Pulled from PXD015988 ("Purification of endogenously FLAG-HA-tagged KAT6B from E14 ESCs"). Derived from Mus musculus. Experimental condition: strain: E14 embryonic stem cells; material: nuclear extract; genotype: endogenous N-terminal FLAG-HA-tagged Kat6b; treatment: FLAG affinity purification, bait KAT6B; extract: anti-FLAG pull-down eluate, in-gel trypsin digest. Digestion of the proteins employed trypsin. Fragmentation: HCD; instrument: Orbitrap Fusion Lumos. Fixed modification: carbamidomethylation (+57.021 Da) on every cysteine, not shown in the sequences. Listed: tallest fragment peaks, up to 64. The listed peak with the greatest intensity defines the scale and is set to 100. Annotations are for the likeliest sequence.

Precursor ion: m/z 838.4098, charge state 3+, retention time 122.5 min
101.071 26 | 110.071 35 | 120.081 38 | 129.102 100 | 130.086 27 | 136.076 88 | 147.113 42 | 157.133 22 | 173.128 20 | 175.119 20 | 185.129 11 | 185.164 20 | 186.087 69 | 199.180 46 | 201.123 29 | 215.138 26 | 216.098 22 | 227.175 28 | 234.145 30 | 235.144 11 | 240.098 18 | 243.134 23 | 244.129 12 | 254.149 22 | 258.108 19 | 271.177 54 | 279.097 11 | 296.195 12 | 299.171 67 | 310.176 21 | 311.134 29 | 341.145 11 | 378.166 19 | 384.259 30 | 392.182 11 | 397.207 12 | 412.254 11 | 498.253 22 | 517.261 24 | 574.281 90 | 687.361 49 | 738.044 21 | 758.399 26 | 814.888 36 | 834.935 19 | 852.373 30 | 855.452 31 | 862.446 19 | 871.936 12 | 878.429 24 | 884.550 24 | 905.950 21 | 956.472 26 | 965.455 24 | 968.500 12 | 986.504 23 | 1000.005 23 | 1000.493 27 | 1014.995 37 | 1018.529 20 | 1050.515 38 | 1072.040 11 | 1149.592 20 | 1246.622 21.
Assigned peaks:
mz,ion
147.113,y1 +K
234.145,y2 +S
517.261,y5 +PAD
574.281,y6 +G
687.361,y7 +L
758.399,y8 +A
986.504,y10 +DL
1149.592,y11 +Y
378.166,b3 +YVD
129.102,y1-H2O
130.086,y1-NH3
968.500,y10-H2O
235.144,a2
341.145,internal GPAD
392.182,internal DYL
136.076,imm. Y
Proposed peptide: YVDYLGNPSANGLYDLALGPADSK (confidence 90%)
Modifications: none; Formula: C113H169N27O38; Explained intensity: 32%; Bonds covered: 9 of 23; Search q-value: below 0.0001; Residues whose order the peaks leave open: Y1-D3, Y4-L13, D15-L16, P20-D22